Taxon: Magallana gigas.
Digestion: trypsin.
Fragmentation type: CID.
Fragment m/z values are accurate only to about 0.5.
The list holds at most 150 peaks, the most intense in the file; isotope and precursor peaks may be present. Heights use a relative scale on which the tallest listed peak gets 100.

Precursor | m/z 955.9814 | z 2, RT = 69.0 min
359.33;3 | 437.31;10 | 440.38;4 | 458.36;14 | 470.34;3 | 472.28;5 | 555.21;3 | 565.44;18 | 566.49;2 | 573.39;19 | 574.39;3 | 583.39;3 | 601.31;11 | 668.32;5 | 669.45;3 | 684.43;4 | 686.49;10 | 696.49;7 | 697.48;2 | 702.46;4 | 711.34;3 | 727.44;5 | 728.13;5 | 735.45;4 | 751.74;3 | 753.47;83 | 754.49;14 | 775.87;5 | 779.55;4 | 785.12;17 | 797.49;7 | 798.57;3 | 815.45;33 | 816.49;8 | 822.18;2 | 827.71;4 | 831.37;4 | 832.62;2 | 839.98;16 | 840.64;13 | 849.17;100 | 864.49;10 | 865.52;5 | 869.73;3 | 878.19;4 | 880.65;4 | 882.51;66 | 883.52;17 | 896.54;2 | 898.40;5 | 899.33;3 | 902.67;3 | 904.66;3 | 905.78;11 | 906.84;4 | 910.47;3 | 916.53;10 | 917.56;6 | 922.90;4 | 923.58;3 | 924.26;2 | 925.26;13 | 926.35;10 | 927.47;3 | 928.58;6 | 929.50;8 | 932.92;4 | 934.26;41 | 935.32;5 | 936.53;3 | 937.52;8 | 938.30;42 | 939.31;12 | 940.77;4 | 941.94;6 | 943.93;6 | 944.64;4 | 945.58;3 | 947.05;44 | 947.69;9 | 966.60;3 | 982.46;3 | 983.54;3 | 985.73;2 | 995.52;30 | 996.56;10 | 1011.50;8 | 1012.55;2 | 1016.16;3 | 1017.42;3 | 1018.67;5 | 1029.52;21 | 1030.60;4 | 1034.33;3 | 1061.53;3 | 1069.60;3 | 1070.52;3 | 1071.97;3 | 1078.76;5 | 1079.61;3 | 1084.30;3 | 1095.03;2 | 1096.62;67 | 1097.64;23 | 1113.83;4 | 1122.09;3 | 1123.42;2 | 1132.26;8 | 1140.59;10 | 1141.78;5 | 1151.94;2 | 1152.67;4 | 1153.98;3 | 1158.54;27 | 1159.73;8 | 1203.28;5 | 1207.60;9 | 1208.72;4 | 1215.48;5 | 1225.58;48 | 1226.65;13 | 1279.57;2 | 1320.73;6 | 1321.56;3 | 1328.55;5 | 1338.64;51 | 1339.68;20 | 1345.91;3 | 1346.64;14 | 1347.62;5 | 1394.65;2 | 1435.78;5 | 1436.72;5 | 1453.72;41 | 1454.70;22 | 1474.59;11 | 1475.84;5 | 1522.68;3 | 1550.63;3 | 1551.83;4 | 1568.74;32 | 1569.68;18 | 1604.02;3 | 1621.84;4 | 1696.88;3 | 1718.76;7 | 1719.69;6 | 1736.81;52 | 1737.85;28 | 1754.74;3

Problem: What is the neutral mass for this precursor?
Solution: 1909.948 Da. Working: subtract the proton mass 1.00728 from the m/z, then multiply by 2.

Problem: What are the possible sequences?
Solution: TLKDDLETIEGMKFDR
Confidence in the match: 0.99
Competing matches: -

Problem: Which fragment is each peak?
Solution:
437.31: y3+
440.38: b4-H2O+
458.36: b4+
555.21: b5-H2O+
565.44: y4+
566.49: y4+ iso1
573.39: b5+
574.39: b5+ iso1
668.32: b6-H2O+
686.49: b6+
696.49: y5+
697.48: y5+ iso1
735.45: y6-H2O+
753.47: y6+
754.49: y6+ iso1
785.12: y13++
797.49: b7-H2O+
815.45: b7+
816.49: b7+ iso1
839.98: y14-H2O++
849.17: y14++
864.49: y7-H2O+
882.51: y7+
883.52: y7+ iso1
898.40: b8-H2O+
905.78: y15++
916.53: b8+
917.56: b8+ iso1
947.05: prec-H2O++
995.52: y8+
996.56: y8+ iso1
1011.50: b9-H2O+
1029.52: b9+
1030.60: b9+ iso1
1096.62: y9+
1097.64: y9+ iso1
1140.59: b10-H2O+
1141.78: b10-H2O+ iso1
1158.54: b10+
1159.73: b10+ iso1
1207.60: y10-H2O+
1215.48: b11+
1225.58: y10+
1226.65: y10+ iso1
1320.73: y11-H2O+
1338.64: y11+
1339.68: y11+ iso1
1346.64: b12+
1347.62: b12+ iso1
1435.78: y12-H2O+
1436.72: y12-NH3+
1453.72: y12+
1454.70: y12+ iso1
1474.59: b13+
1568.74: y13+
1569.68: y13+ iso1
1621.84: b14+
1696.88: y14+
1718.76: b15-H2O+
1736.81: b15+
1737.85: b15+ iso1

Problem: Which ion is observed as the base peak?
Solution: That's y14++ at m/z 849.17, in other words the last 14 residues (KDDLETIEGMKFDR), charge 2+.

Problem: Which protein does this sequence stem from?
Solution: Heat shock protein 60 (A0A8W8MC43), residues 203 to 218 (shared; other genes: 2).